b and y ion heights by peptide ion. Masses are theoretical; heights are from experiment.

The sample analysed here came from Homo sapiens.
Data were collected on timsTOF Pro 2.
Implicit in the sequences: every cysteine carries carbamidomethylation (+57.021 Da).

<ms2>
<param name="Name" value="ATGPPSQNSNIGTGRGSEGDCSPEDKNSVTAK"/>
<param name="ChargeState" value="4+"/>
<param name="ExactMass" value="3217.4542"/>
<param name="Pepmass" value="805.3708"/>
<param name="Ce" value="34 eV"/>
<Mz>1398.13 1124.53 1088.56 1065.96 968.94 942.43 862.46 748.37</Mz>
<int>320 754 396 565 57 540 82 999</int>
<label>"y27^2+" "b12" "y10" "b22^2+" "y18^2+" "b20^2+" "y8" "b16^2+"</label>
</ms2>

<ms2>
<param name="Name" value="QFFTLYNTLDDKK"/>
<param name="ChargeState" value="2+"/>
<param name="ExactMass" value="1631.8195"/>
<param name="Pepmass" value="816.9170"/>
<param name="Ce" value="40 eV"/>
<Mz>1504.77 1357.70 1210.63 1109.58 996.50 914.44 833.44 800.40 719.39 637.33 524.25 505.26 423.20 390.23</Mz>
<int>361 792 453 369 569 330 645 991 400 868 884 830 630 999</int>
<label>"y12" "y11" "y10" "y9" "y8" "b7" "y7" "b6" "y6" "b5" "b4" "y4" "b3" "y3"</label>
</ms2>

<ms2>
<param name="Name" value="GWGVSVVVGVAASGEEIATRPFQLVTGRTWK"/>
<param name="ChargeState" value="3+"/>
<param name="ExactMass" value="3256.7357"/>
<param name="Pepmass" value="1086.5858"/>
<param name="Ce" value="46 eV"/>
<Mz>1429.78 1386.26 1336.73 1287.20 1237.66 1209.15 1169.63 1124.10 1088.62 1088.58 1085.57 1045.06 1016.55 841.46 784.44 748.41 685.37 647.36 586.30 400.20</Mz>
<int>444 409 284 395 611 805 527 430 999 700 513 534 728 437 597 534 493 618 354 500</int>
<label>"y27^2+" "y26^2+" "y25^2+" "y24^2+" "y23^2+" "y22^2+" "b13" "y20^2+" "y9" "y19^2+" "b22^2+" "y18^2+" "y17^2+" "b9" "b8" "y6" "b7" "y5" "b6" "b4"</label>
</ms2>

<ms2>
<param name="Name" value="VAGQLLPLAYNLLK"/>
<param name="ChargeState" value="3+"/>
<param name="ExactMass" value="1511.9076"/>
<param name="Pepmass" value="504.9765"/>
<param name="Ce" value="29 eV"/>
<Mz>931.56 834.51 721.42 650.39 582.36 487.32 469.28 466.28 356.19 260.20</Mz>
<int>298 202 435 861 454 220 463 999 582 408</int>
<label>"y8" "y7" "y6" "y5" "b6" "y4" "b5" "y8^2+" "b4" "y2"</label>
</ms2>

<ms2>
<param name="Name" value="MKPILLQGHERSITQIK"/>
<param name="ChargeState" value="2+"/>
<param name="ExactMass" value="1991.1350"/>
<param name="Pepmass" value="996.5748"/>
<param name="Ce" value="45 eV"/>
<Mz>1296.70 1018.59 696.45 583.36 489.30</Mz>
<int>710 590 566 999 842</int>
<label>"y11" "b9" "b6" "b5" "y4"</label>
</ms2>

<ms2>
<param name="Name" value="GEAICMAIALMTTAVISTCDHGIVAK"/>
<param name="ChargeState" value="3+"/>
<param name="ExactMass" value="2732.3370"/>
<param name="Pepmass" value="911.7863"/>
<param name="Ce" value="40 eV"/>
<Mz>1533.75 1370.71 1299.67 1274.14 1238.63 1200.60 1182.08 1161.55 1102.07 1087.52 1036.55 1030.51 1001.03 1000.49 944.49 917.42 908.97 899.44 852.43 846.38 786.91 739.41 736.38 733.30 685.86 662.26 650.34 624.38 531.22 487.32 371.19 317.22 258.11</Mz>
<int>46 599 482 456 274 431 999 46 416 446 619 340 634 152 497 345 578 107 507 624 512 370 107 664 345 309 233 350 507 527 644 385 380</int>
<label>"b15" "y13" "y12" "y24^2+" "y23^2+" "y11" "y22^2+" "b11" "y21^2+" "y10" "y20^2+" "b10" "y19^2+" "y9" "y18^2+" "b9" "y17^2+" "y8" "y16^2+" "b8" "y15^2+" "y7" "y14^2+" "b7" "y13^2+" "b6" "y12^2+" "y6" "b5" "y5" "b4" "y3" "b3"</label>
</ms2>

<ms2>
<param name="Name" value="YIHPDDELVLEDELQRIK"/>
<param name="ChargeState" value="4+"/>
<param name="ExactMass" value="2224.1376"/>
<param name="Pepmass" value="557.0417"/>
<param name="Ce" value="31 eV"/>
<Mz>1031.54 1030.55 983.48 983.45 901.51 870.36 800.43 741.32 657.44 626.29 621.86 572.32 544.36 515.78 414.21</Mz>
<int>374 445 470 348 574 496 503 683 367 483 722 999 902 593 284</int>
<label>"y17^2+" "y8" "b16^2+" "b8" "y7" "b7" "y13^2+" "b6" "y5" "b5" "y10^2+" "y9^2+" "y4" "y8^2+" "b3"</label>
</ms2>